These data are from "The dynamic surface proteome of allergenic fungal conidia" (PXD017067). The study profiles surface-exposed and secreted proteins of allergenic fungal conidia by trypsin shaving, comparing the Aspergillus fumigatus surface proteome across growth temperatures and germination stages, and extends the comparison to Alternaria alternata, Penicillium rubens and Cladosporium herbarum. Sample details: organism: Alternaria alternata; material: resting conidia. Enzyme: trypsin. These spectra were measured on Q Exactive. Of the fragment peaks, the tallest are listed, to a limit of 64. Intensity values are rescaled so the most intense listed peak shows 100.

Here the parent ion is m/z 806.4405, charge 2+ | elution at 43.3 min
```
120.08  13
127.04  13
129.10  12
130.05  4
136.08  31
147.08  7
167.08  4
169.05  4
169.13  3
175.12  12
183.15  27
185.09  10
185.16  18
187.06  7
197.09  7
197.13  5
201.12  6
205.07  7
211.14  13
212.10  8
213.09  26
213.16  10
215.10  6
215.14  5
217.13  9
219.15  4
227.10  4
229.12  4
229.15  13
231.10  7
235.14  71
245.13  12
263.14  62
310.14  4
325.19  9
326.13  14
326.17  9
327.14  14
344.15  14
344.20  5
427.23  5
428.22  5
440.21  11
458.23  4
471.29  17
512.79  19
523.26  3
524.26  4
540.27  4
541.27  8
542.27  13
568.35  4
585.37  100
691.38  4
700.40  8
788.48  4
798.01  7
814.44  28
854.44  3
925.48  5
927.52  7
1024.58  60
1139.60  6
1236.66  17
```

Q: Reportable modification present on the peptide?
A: No, there is none to report.

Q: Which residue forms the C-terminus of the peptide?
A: Arginine, symbol R.

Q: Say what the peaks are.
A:
175.12	y1 +R
585.37	y5
700.40	y6 +D
814.44	y7 +N
927.52	y8 +I
1024.58	y9 +P
512.79	y9++
1139.60	y10 +D
1236.66	y11 +P
263.14	b2 +VY
471.29	y4-NH3
245.13	b2-H2O
235.14	a2
183.15	internal LP-CO
185.09	internal PD-CO
185.16	internal LV-CO
197.13	internal TL-H2O
211.14	internal LP
213.09	internal PD
213.16	internal LV
215.14	internal TL
325.19	internal PIN
326.17	internal LPD
440.21	internal DPIN
136.08	imm. Y

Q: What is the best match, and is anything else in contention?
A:
  VYLPDPINDPTLVR - 99%

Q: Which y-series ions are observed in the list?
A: y1, y5, y6, y7, y8, y9, y10 and y11.

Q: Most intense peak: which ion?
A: The m/z 585.37 peak is y5, meaning the last 5 residues (PTLVR), charge 1+.

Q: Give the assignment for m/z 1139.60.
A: m/z 1139.60, ion y10, the last 10 residues (DPINDPTLVR), charge 1+.